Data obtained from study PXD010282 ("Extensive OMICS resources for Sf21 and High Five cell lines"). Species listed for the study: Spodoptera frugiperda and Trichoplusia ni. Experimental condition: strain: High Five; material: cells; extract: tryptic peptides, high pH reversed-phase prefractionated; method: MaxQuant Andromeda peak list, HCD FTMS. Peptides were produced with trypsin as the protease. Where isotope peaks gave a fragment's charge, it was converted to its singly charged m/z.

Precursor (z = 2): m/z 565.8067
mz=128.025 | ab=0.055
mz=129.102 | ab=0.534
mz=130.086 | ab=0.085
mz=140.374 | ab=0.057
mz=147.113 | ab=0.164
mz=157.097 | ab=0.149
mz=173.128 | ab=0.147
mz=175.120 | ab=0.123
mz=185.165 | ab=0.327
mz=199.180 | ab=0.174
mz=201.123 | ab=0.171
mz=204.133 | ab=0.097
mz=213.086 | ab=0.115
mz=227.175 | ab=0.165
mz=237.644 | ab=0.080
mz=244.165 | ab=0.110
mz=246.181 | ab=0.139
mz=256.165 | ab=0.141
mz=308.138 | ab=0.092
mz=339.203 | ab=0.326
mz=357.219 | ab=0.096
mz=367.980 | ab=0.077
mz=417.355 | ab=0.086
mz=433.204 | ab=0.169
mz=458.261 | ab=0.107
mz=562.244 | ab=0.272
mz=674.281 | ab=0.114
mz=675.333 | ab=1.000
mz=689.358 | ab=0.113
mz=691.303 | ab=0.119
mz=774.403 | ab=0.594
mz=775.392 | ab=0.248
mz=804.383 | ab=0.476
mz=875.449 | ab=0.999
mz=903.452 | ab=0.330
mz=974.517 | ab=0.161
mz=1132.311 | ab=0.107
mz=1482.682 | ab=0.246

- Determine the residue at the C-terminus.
  Lysine, written K.

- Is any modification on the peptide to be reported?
  Nope.

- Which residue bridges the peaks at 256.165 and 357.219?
  The gap equals 101.054 and corresponds to threonine (T), which has a residue mass of 101.048.

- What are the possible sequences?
  GVVTVIENDGK
P(correct): 99%
Alternative assignments: n/a

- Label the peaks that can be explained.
  675.333 y6, 875.449 y8, 774.403 y7, 129.102 a2, 339.203 b4-H2O, 562.244 y5, 201.123 int. VT, 433.204 y4, 147.113 y1, 974.517 y9, 157.097 b2, 173.128 int. VT-CO, 256.165 b3, 204.133 y2, 357.219 b4, 130.086 y1-NH3

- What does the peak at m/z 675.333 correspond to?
  m/z 675.333 = y6; the last 6 residues (IENDGK), charge 1+.

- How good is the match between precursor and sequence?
  The theoretical m/z is 565.8062, which gives an error of +0.8 ppm.